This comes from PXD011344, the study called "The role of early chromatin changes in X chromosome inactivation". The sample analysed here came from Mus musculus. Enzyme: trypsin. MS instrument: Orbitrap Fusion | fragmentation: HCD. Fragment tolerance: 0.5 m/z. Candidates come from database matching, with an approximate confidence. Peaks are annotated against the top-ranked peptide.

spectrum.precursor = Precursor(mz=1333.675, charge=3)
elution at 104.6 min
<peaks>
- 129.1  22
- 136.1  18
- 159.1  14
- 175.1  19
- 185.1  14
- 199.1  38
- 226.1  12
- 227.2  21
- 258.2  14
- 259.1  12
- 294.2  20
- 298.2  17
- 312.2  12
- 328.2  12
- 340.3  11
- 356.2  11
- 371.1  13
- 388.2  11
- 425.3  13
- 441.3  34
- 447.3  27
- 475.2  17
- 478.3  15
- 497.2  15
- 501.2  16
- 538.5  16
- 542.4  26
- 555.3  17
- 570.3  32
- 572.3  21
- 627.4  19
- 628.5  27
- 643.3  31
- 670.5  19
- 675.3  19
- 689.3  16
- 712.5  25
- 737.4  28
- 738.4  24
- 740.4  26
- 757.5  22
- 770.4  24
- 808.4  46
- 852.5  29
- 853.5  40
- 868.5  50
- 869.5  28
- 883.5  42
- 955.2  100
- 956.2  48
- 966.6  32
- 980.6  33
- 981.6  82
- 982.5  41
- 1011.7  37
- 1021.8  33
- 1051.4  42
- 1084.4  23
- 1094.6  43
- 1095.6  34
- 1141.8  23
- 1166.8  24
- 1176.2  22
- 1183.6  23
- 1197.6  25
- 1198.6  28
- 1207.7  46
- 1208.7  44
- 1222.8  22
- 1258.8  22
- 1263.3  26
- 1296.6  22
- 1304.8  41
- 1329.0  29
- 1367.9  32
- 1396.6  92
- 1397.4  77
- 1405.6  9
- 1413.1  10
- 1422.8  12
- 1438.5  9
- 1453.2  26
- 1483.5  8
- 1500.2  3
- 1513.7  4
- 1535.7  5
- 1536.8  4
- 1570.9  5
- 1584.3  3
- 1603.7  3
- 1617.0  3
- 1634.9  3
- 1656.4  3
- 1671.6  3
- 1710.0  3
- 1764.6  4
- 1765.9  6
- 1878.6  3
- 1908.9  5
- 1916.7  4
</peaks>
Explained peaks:
ion	m/z
y1-H2O	129.1
Imm-Y	136.1
a2	199.1
b2	227.2
b4	425.3
y3	447.3
b5	538.5
y5	738.4
y6	852.5
b8	853.5
y16^2	955.2
b9	966.6
b19-H2O^2	980.6
y17^2	1011.7
b10 or b21^2	1094.6
y9	1197.6
b11	1207.7
y10	1296.6
y23^2 or b12	1304.8
y25^2	1396.6
y26^2	1453.2
y16	1908.9
Proposed peptide: IIPTLEEGLQLPSPTATSQ(deam)LPLESDAVECLNYQHYK [about even, 40%]; alternatively IIPTLEEGLQLPSPTATSQLPLESDAVECLNYQHYK with an M+1 precursor [about even, 40%]